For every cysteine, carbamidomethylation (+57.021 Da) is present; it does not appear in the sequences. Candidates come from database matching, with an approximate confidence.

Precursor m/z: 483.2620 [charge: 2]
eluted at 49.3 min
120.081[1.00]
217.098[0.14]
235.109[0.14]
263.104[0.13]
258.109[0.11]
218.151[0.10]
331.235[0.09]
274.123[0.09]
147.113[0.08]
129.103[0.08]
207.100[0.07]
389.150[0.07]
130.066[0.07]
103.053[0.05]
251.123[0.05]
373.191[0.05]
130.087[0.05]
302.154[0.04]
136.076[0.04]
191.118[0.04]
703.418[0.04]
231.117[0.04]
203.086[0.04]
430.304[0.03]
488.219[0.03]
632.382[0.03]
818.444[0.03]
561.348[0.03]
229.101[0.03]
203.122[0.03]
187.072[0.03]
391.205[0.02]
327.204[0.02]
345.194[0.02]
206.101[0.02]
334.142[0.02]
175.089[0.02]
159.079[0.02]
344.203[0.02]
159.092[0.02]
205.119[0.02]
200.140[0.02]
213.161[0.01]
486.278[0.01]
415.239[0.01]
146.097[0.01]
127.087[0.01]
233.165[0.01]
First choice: FDAAMVLAK (99%)
Mods: none; Calculated mass: 964.5052 Da; Error: +4.4 ppm; Explained intensity: 77%; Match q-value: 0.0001; Precursor neutral mass: 964.509 Da
Annotation:
- imm(F), 120.081
- a2, 235.109
- b2, 263.104
- int DAA, 258.109
- y2, 218.151
- y3, 331.235
- int AAM, 274.123
- y1, 147.113
- y1-H2O, 129.103
- int DAAM, 389.150
- int AAMV, 373.191
- y1-NH3, 130.087
- int AMV, 302.154
- y7, 703.418
- int MV, 231.117
- int AM, 203.086
- y4, 430.304
- y6, 632.382
- y8, 818.444
- y5, 561.348
- int MV-CO, 203.122
- int DA, 187.072
- b3, 334.142
- int AM-CO, 175.089
- int MVL, 344.203
- y2-H2O, 200.140
- int VL, 213.161
- int AMVL, 415.239

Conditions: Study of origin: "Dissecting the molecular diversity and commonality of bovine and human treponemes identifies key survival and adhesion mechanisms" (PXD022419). The sample: organism: Treponema sp. T19; material: cell pellet. The digest was prepared with trypsin. Run on Q Exactive.